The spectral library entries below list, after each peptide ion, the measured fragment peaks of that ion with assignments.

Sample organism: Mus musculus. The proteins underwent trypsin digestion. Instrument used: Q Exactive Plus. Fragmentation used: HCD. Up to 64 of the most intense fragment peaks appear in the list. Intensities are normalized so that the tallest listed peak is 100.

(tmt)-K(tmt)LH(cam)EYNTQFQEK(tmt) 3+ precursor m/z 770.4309
110.071 77 imm. H
115.050 8
136.075 14 imm. Y
158.092 11
158.129 9
158.136 14
159.091 10
167.092 20
173.149 8
175.118 37
176.160 11
181.108 9
209.103 11
230.076 13
230.169 100 intact tag
232.105 8
246.155 36
248.180 99
294.217 10 b1 2+
321.131 8
331.171 12
336.762 15
343.208 21
350.760 11 b2 2+
376.274 47 y1
433.801 55
447.798 50 b3 2+
498.323 32
505.317 31 y2
512.320 67 b4 2+
543.384 8
560.276 23
579.854 14
587.425 21 b1
593.850 27 b5 2+
616.350 11 y3-NH3
633.374 26 y3
636.874 9
650.872 41 b6 2+
657.378 13
659.344 15
679.387 11
692.391 15 b7-H2O 2+
700.509 15 b2
701.396 18 b7 2+
709.909 9
738.386 18
764.429 10 precursor-H2O 3+
764.756 41 precursor-NH3 3+
780.443 40 y4
822.407 13
892.453 10
908.500 12 y5
935.465 12
935.966 30
1009.550 8 y6
1068.079 12
1068.567 10
1076.584 15
1077.083 25
1094.521 9
1095.520 11
1123.591 9 y7
1286.652 11 y8
Chance of being right: 90%

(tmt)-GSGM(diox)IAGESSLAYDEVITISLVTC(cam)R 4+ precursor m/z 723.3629
102.055 22 imm. E
120.081 14
136.075 44 imm. Y
159.076 10
159.091 10
173.128 20
175.118 35 y1
187.071 37
187.143 27
199.070 9
201.122 28
207.112 11
215.138 17
217.081 9
230.169 13 intact tag
245.076 32
256.092 13
258.107 14 int(AGE)
270.144 13
279.096 26
284.159 9
289.642 32
296.195 10
300.189 11 int(SLV)
318.122 15 y2-NH3
332.187 11
335.148 14 y2
344.143 20 int(DEV)
346.184 21
350.133 14 int(AYD)
376.274 11
381.703 37
389.700 10
408.138 21 int(YDE)
410.213 26
419.169 10 y3-NH3
431.243 36 b3
436.195 34 y3
444.254 13
473.362 9
474.735 18
486.285 11
514.280 16
535.263 43 y4
558.306 11
578.278 100
594.273 37 b4
634.275 11
644.369 23
648.346 26 y5
663.367 9
691.362 47
707.356 25 b5
735.378 76 y6
762.398 33
778.394 17 b6
819.418 15
835.413 14 b7
848.461 26 y7
858.499 13
948.460 11
949.512 42 y8
1062.592 28 y9
1104.513 11
Chance of being right: 90%

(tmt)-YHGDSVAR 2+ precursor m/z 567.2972
107.967 25
110.071 32 imm. H
112.087 9 imm. R-NH3
113.071 4
114.066 10
115.087 7
116.071 10
156.123 6
157.108 5 y1-H2O
157.132 6
158.092 25 y1-NH3
159.112 5 int(SV-CO)
159.133 8
173.149 8
175.118 97 y1
175.156 5
176.159 7
186.123 6
186.152 6
187.107 7 int(SV)
188.159 9
195.087 7 int(HG)
229.129 22 y2-NH3
230.169 100 intact tag
246.155 10 y2
248.180 8
249.907 6
251.651 5
265.649 9
294.160 6
310.113 10 int(HGD)
333.186 5
345.223 5 y3
351.673 33 b4 2+
358.871 7
365.237 27 a1
371.184 8 y7 2+
381.191 10
386.183 30 b5-H2O 2+
386.845 5
393.232 35 b1
395.188 40 b5 2+
421.720 7
430.725 8
432.255 93 y4
435.718 7 b6-H2O 2+
502.294 7 a2
513.796 7
530.289 14 b2
587.313 7 b3
604.302 18 y6
702.338 43 b4
724.334 6 y7-NH3
741.361 29 y7
771.359 10 b5-H2O
789.369 15 b5
860.443 8 a6
888.436 7 b6
904.422 12
959.457 9
961.448 7
975.460 16
976.459 28
978.469 34
Chance of being right: 99%